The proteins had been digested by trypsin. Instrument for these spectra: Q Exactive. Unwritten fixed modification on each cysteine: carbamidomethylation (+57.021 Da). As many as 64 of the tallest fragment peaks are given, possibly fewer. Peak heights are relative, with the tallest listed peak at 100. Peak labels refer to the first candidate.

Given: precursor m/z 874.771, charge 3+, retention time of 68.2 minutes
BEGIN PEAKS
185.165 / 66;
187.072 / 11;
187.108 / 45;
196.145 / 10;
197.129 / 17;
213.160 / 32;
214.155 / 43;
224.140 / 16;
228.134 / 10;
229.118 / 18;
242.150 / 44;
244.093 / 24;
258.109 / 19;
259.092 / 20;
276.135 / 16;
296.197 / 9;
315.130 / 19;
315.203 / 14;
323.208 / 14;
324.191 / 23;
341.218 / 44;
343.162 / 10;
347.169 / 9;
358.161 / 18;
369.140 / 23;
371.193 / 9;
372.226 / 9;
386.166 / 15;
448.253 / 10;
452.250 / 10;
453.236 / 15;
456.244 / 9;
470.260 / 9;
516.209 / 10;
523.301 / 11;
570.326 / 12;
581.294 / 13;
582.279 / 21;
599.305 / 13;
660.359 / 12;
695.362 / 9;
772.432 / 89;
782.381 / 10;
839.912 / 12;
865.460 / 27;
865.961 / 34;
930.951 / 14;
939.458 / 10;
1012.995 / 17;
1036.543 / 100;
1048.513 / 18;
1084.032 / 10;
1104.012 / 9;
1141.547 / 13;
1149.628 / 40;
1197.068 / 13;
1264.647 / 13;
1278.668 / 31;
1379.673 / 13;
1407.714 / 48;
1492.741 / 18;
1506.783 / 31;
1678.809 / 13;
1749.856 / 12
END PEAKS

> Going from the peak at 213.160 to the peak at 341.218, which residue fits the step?
Difference 128.058, in line with glutamine (Q) (residue mass 128.059).

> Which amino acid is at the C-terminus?
Alanine, symbol A.

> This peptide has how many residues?
Residues: 24.

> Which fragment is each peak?
mz,ion
187.108,y_2
315.203,y_3
523.301,y_5
660.359,y_6
1264.647,y_11
1379.673,y_12
1678.809,y_15
839.912,y_15^2
1749.856,y_16
939.458,y_17^2
1012.995,y_18^2
1048.513,y_19^2
1084.032,y_20^2
1141.547,y_21^2
213.160,b_2
341.218,b_3
456.244,b_4
930.951,y_17-NH3^2
1197.068,y_22-NH3^2
323.208,b_3-H2O
324.191,b_3-NH3
581.294,b_6-NH3
185.165,a_2
258.109,DAA internal
315.130,QDA internal
343.162,VQD internal
347.169,AFQ internal
358.161,ELD internal
371.193,AGEL internal
386.166,QDAA internal

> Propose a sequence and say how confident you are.
IVQDAAFQAGELDTNFLEHHAKPA
Estimated probability: 99%
Lower-ranked matches: n/a
Likely interfering peptide: QLVEELYTPNLTATR, 2+, precursor 874.47. Ions: b_2 242.150, y_4 448.253, b_4 470.260, b_5 599.305, y_7 772.432, y_9 1036.543, y_10 1149.628, y_11 1278.668, y_12 1407.714, y_13 1506.783